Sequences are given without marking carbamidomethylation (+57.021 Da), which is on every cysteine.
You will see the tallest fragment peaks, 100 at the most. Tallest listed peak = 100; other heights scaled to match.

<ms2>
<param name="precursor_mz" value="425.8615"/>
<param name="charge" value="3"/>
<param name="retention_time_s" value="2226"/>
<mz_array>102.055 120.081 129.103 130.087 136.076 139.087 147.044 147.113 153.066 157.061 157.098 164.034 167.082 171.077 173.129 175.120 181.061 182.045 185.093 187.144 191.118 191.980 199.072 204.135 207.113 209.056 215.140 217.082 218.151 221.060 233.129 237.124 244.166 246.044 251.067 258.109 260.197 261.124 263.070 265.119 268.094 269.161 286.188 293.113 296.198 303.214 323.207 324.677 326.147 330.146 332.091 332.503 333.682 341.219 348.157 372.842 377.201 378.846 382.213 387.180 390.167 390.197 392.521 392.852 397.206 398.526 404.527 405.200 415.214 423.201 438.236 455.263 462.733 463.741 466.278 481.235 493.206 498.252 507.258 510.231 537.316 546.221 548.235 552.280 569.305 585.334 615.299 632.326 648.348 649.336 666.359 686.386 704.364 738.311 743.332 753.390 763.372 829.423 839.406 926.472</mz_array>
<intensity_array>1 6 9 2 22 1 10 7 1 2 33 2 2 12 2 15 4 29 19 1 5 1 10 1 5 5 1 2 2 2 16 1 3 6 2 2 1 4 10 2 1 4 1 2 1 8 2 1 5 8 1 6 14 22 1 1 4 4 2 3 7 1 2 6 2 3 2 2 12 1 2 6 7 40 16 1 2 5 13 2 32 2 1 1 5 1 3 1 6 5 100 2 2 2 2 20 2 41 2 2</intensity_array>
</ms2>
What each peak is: 175.12 = y1 +R; 303.21 = y2 +K; 466.28 = y3 +Y; 537.32 = y4 +A; 269.16 = y4 2+; 666.36 = y5 +E; 333.68 = y5 2+; 829.42 = y6 +Y; 415.21 = y6 2+; 926.47 = y7 +P; 463.74 = y7 2+; 507.26 = y8 2+ +S; 263.07 = b2 +DM(ox); 286.19 = y2-NH3; 648.35 = y5-H2O; 649.34 = y5-NH3; 324.68 = y5-H2O 2+; 498.25 = y8-H2O 2+; 199.07 = b2-CH4SO; 332.09 = b3-H2O; 546.22 = b5-CH4SO; 404.53 = p-CH4SO 3+; 157.10 = SP-CO internal; 167.08 = SP-H2O internal; 185.09 = SP internal; 233.13 = PY-CO internal; 261.12 = PY internal; 265.12 = YE-CO internal; 293.11 = YE internal; 330.15 = SPY-H2O internal; 348.16 = SPY internal; 390.17 = PYE internal; 102.06 = imm. E; 136.08 = imm. Y
Best hit: DM(ox)SPYEAYKR (confidence 99%)
Chemical formula: C55H82N14O19S | Monoisotopic mass: 1274.5601 Da | Intensity explained: 64% | Bonds covered: 8 of 9 | Species: Homo sapiens | Neutral mass: 1274.563 Da | Order not shown by the fragments: D1-M2

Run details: In terms of species, the sample is from Homo sapiens. Cleavage enzyme: trypsin. Peptides were fragmented with HCD.